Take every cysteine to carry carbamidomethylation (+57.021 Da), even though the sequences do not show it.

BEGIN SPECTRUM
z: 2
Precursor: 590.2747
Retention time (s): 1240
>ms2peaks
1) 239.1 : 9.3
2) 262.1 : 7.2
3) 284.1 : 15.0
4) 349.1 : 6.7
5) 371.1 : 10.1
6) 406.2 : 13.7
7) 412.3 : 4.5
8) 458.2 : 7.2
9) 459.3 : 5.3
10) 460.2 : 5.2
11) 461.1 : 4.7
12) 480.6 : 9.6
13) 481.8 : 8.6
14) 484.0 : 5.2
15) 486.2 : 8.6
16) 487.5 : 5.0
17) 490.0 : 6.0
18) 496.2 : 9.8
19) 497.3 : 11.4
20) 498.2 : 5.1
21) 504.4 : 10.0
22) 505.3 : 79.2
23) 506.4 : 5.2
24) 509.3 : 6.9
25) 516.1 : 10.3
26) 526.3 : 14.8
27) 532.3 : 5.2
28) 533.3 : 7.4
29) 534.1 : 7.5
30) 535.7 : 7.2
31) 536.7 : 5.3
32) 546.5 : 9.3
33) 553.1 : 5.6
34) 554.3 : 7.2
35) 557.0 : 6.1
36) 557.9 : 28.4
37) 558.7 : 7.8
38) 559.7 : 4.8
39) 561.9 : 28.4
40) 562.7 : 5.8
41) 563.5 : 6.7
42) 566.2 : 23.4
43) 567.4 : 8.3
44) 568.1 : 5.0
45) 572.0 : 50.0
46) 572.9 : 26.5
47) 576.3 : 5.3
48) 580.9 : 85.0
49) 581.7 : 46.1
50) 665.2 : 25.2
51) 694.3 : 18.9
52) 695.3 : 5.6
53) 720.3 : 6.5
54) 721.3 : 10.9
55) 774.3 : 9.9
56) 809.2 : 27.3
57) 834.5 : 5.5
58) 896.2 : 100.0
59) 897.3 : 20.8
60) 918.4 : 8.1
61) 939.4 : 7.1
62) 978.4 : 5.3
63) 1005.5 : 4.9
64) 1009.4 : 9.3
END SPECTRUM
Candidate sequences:
  GLISDQCGSSR (0.99)
Modifications: only the fixed ones
Formula: C45H78N16O19S
Matched intensity: 53%
Bonds covered: 10 of 10
Order not shown by the fragments: none
Fragment ions:
ion	m/z
y2	262.1
y3	349.1
y4	406.2
y5	566.2
y6	694.3
y7	809.2
y8	896.2
y9	1009.4
y9^2	505.3
y10^2	561.9
b3	284.1
b4	371.1
b5	486.2
b7	774.3
b9	918.4
b10	1005.5
a5	458.2
precursor-H2O^2	580.9
y5+i	567.4
y6+i	695.3
y8+i	897.3

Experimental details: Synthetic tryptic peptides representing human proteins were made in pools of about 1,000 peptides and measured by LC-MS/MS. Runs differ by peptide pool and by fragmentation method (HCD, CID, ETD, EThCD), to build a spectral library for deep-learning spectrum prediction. Experimental condition: run type: standard; material: synthetic tryptic peptide pool. Setup: Orbitrap Fusion ETD, CID. Fragment masses are of low resolution, good to about 0.5 m/z. The sample consists of synthetic peptides.